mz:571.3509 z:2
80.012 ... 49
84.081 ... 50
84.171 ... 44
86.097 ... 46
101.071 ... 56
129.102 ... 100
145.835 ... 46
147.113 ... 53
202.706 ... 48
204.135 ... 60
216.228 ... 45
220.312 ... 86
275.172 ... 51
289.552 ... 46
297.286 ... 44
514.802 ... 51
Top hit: unassigned

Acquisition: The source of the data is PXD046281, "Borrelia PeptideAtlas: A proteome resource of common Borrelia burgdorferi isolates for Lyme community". The sample derives from Borreliella burgdorferi.